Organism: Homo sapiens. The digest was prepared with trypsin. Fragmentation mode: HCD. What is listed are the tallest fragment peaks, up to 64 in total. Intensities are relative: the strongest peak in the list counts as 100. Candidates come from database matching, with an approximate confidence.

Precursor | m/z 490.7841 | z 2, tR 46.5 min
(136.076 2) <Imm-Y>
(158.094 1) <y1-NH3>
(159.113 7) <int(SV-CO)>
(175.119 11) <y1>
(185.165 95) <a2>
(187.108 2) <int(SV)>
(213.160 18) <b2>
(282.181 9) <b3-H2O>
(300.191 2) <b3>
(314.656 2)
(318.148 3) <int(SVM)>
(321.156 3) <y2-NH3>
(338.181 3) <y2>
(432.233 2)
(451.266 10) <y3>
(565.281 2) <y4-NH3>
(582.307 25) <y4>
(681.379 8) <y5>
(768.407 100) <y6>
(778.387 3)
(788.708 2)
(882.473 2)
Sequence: VISVMLYR
Confidence in the match: almost certain
Lower-ranked matches: -
Mods: none | Formula: C45H77N11O11S | Theoretical neutral mass: 979.5525 Da | Bonds covered: 6 of 7 | Protein: N-arachidonyl glycine receptor (GPR18, Q14330) | Species: Homo sapiens | Precursor neutral mass: 979.554 Da | Order not fixed by the main ion series: V1-I2